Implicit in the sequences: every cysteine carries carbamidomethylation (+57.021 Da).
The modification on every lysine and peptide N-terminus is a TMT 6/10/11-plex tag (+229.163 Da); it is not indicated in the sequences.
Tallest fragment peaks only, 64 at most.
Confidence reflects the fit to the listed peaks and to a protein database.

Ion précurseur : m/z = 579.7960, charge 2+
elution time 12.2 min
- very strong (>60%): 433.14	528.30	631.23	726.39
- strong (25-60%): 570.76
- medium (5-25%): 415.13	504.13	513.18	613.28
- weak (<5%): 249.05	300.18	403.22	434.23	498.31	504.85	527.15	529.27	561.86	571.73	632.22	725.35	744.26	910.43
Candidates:
* NALPTPSDD	0.99
Matched intensity: 91%; Bond coverage: 4 of 8; From protein: Glutathione peroxidase 1 (Gpx1, P11352); Species: Mus musculus; Precursor neutral mass: 1157.577 Da; Termini: one end was not made by the enzyme
Peak assignments: y2 249.05; y4 433.14; y6 631.23; y7 744.26; b3 528.30; b5 726.39; b7 910.43; y6-H2O 613.28; p-H2O++ 570.76; y4 isotope 434.23; b3 isotope 529.27; y6 isotope 632.22

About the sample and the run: Organism of origin: Mus musculus. Recorded for this sample: material: liver; strain: Collaborative Cross inbred strains (mixed); mixed: 10 Collaborative Cross mice of both sexes plus pooled reference channel. enzyme=trypsin. The fragmentation method was CID, and the measurements were made on Orbitrap Fusion Lumos. Fragment masses are of low resolution, good to about 0.5 m/z.